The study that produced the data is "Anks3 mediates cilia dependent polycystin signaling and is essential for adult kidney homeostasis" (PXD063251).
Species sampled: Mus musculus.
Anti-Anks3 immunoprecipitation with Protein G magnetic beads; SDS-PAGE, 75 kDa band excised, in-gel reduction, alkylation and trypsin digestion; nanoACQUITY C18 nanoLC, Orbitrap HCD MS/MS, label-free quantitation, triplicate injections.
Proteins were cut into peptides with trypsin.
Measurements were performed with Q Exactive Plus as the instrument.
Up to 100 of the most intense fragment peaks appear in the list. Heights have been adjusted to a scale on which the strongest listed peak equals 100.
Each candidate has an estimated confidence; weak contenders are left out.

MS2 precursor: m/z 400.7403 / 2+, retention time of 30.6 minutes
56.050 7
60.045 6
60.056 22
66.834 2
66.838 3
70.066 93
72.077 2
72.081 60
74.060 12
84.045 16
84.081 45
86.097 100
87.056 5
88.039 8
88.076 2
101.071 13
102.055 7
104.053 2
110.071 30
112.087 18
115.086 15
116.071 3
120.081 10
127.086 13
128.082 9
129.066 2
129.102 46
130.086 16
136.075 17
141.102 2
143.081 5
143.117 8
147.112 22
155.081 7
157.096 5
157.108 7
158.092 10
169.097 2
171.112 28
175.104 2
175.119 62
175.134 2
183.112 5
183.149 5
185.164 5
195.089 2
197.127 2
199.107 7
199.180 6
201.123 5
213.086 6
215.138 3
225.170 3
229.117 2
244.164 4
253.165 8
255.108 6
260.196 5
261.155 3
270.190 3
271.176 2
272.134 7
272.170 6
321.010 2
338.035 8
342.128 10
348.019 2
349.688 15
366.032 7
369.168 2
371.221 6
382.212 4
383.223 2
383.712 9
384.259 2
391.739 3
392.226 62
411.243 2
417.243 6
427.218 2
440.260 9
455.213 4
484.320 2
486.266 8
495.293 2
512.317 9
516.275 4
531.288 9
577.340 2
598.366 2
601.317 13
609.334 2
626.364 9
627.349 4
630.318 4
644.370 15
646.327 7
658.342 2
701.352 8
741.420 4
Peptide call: RLTSAPR [tentative, 55%]; or RLEAGVR [speculative, 10%]
More than one peptide fits the precursor and some of the fragments.
Explained peaks, assuming the first: 60.045 = S immonium, 70.066 = P immonium, 74.060 = T immonium, 86.097 = L/I immonium, 112.087 = R-NH3 immonium, 157.108 = y1-H2O, 158.092 = y1-NH3, 175.119 = y1, 253.165 = b2-NH3, 270.190 = b2, 272.170 = y2, 391.739 = precursor-H2O++, 392.226 = precursor-NH3++, 440.260 = b4-H2O, 531.288 = y5, 598.366 = a6, 609.334 = b6-NH3, 626.364 = b6, 627.349 = y6-NH3, 644.370 = y6